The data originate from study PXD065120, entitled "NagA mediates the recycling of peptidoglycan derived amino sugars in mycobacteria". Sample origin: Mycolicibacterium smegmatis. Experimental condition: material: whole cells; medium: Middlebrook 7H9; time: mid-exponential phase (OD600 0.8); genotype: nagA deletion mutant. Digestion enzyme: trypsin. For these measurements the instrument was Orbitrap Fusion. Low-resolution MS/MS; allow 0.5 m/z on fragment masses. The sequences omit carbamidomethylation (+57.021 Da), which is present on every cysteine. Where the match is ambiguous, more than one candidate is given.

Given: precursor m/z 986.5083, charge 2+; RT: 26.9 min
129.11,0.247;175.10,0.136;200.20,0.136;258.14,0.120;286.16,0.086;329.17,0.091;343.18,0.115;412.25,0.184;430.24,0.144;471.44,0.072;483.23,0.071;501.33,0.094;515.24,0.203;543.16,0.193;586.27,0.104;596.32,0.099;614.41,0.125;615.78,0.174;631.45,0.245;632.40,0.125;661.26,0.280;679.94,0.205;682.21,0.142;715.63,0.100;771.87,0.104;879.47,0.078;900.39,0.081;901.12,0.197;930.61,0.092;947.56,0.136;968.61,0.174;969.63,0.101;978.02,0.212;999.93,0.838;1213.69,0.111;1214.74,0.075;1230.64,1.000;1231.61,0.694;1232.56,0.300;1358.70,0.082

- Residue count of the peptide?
  A total of 19 residues.

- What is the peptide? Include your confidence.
  #1 GDLSGLAKPGESNDKVTQR 0.99

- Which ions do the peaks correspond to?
  175.10: y1; 631.45: y5; 947.56: y8; 1230.64: y11; 615.78: y11²⁺; 1358.70: y12; 679.94: y12²⁺; 715.63: y13²⁺; 771.87: y14²⁺; 286.16: b3; 430.24: b5; 1213.69: y11-NH3; 412.25: b5-H2O; 596.32: b7-H2O; 879.47: b10-NH3; 258.14: a3; 515.24: a6; 586.27: a7; 614.41: b7 or y5-NH3; 632.40: y5 13C; 1214.74: y11-NH3 13C; 1231.61: y11 13C

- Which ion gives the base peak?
  m/z 1230.64, ion y11, the last 11 residues (PGESNDKVTQR), charge 1+.

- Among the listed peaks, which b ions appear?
  b3 and b5.

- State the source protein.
  ATP/GTP-binding site motif A (MSMEI_4606, I7G5W6), residues 173 to 191; number of other genes with the same peptide: 1.